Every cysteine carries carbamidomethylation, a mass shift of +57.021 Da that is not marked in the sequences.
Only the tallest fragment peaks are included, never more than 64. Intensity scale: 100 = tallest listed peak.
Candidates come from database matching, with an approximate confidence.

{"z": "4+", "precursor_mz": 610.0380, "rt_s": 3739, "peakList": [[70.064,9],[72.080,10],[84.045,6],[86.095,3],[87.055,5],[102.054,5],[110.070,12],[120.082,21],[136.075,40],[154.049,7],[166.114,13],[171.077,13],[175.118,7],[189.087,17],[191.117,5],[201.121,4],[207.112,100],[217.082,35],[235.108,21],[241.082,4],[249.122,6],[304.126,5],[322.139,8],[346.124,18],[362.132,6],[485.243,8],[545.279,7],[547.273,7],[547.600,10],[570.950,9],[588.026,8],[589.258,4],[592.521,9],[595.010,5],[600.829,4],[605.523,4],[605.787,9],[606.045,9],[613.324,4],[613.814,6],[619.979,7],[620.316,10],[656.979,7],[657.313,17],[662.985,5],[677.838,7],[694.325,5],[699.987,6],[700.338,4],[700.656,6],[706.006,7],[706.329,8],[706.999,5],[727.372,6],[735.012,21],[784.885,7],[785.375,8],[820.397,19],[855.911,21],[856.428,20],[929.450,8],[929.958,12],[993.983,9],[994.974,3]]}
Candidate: AYSEEFAADVEHFHTSVADRR
Reliability: 99%
Not ruled out: none close
PTMs: none
Formula: C106H153N31O36
Mass error: +5.5 ppm
Explained intensity: 72%
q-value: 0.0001
Protein: Gas vesicle protein C (gvpC, Q02228)
Species: Haloferax mediterranei
Measured neutral mass: 2436.123 Da
Fragment ions: 207.112: a2 | 136.075: immonium Y | 217.082: internal-SE | 120.082: immonium F | 235.108: b2 | 735.012: y19+++ | 855.911: y15++ | 820.397: y14++ | 346.124: internal-SEE | 189.087: internal-TS | 166.114: y2++ | 171.077: internal-TS-H2O | 929.958: y16++ isotope | 110.070: immonium H | 72.080: immonium V | 620.316: y16+++ isotope | 570.950: y15+++ | 605.787: parent-NH3++++ | 993.983: y17++ | 485.243: y12+++ | 929.450: y16++ | 322.139: b3 | 706.006: y18+++ | 175.118: y1 | 547.273: y14+++ | 784.885: y13++ | 677.838: y11++ | 619.979: y16+++ | 727.372: y12++ | 84.045: immonium E-H2O | 102.054: immonium E | 662.985: y17+++ | 304.126: b3-H2O | 605.523: parent-H2O++++ | 613.324: y10++

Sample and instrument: Organism(s): Haloferax mediterranei ATCC 33500. Sample conditions: strain: R-4 (ATCC 33500); material: membrane fraction (detergent micelles); genotype: wild type; treatment: anaerobic with 50 mM nitrate (denitrifying); time: 6 days anaerobic incubation; medium: 20% salt water with 0.5% yeast extract; extract: Triton X-100 solubilised membrane proteins; method: reversed-phase peptide LC, positive ESI QTOF, Auto MS/MS. The protease used was trypsin. For these spectra the fragmentation method was CID.